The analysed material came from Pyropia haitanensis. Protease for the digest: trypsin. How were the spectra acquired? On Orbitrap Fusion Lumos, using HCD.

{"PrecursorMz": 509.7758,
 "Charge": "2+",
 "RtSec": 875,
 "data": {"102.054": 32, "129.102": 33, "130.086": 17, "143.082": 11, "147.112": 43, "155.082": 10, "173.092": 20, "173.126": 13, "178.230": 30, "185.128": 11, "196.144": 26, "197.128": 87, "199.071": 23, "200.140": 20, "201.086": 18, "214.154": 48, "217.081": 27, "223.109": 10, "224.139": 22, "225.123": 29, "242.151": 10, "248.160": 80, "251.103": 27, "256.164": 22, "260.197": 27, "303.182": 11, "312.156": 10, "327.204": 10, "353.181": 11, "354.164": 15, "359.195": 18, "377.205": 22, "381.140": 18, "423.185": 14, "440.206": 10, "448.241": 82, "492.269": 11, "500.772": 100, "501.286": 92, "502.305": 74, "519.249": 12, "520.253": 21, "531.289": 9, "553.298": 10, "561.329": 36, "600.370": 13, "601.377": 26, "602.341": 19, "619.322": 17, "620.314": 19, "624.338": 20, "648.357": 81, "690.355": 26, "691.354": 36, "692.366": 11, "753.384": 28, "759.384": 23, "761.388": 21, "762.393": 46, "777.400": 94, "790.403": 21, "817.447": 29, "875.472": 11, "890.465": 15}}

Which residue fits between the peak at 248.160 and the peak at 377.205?
The gap comes to 129.045. The residue that fits is glutamate (E), residue mass 129.043.

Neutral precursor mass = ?
Taking the proton mass 1.00728 off the m/z and then multiplying by 2 gives 1017.537 Da.

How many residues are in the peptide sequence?
9 residues in total.

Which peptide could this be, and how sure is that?
QLESIAETK (0.99)

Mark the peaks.
- 147.11: y1 +K
- 248.16: y2 +T
- 377.21: y3 +E
- 448.24: y4 +A
- 561.33: y5 +I
- 648.36: y6 +S
- 777.40: y7 +E
- 242.15: b2 +QL
- 129.10: y1-H2O
- 130.09: y1-NH3
- 359.20: y3-H2O
- 759.38: y7-H2O
- 224.14: b2-H2O
- 225.12: b2-NH3
- 353.18: b3-H2O
- 354.16: b3-NH3
- 553.30: b5-H2O
- 624.34: b6-H2O
- 753.38: b7-H2O
- 214.15: a2
- 500.77: prec-H2O^2+
- 173.09: int AE-CO
- 185.13: int IA
- 199.07: int ES-H2O
- 201.09: int AE
- 217.08: int ES
- 102.05: imm(E)

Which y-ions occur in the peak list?
y1, y2, y3, y4, y5, y6 and y7.

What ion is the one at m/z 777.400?
Peak at m/z 777.400, assigned y7: the last 7 residues (ESIAETK), charge 1+.

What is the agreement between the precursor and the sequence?
The m/z should be 509.7744 in theory, so the error is +2.8 ppm.